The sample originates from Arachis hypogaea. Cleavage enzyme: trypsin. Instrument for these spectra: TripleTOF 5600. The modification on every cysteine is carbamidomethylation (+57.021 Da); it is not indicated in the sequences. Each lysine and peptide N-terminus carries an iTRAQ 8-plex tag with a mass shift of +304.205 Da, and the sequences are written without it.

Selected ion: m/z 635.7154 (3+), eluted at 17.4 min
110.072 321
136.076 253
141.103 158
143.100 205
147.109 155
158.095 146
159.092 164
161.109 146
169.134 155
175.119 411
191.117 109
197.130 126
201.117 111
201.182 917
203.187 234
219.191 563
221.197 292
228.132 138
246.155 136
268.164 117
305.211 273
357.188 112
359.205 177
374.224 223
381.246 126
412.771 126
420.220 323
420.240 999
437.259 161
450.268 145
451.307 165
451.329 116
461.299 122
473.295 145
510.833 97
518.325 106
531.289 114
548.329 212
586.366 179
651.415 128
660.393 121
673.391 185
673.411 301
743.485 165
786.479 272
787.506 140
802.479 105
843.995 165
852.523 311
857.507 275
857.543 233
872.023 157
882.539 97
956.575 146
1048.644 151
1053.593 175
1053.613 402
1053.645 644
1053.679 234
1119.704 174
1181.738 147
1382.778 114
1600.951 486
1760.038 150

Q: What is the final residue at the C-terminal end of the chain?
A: Arginine (R)

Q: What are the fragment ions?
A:
ion	m/z
y1-NH3	158.10
y1	175.12
y2	246.16
internal PVA	268.16
intact tag	305.21
y3-NH3	357.19
internal PVAL	381.25
b1	420.24
y10-H2O^2	518.33
y5	586.37
b7-H2O^2	651.42
y6	673.39
y11^2	743.49
y7	786.48
b2	852.52
y8	857.51
y9	956.58
b4	1048.64
y10	1053.65
b5	1119.70

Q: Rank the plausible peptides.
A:
- DKPVALSIVQAR (0.99)